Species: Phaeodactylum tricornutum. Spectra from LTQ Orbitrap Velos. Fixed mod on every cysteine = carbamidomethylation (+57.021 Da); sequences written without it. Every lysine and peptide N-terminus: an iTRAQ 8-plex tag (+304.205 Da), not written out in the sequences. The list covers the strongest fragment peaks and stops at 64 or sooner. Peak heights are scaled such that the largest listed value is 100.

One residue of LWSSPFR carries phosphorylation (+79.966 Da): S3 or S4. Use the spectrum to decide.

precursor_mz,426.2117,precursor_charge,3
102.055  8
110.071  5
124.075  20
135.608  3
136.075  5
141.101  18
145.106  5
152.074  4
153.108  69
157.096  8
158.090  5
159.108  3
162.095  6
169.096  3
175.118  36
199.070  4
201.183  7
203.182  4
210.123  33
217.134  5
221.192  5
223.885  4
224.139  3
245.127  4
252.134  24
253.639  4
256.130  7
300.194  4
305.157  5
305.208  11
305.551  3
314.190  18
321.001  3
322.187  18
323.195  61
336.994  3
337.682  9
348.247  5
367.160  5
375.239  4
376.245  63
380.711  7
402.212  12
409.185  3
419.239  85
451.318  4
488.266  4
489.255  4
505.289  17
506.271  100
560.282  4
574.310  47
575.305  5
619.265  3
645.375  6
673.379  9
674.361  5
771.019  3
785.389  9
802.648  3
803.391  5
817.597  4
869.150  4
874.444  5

It is on S3, making the peptide LWS(ph)SPFR. The ion evidence from y4++ at 253.639 and y4+ at 506.271 matches a modified S3 and not a modification on S4.

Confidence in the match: highly likely
What each peak is: 158.090 (y1-NH3+), 175.118 (y1+), 210.123 (y3++), 245.127 (y4-NH3++), 253.639 (y4++), 305.157 (y2-NH3+), 305.208 (whole tag), 322.187 (y2+), 402.212 (y3-NH3+), 419.239 (y3+), 488.266 (y4-H2O+), 506.271 (y4+)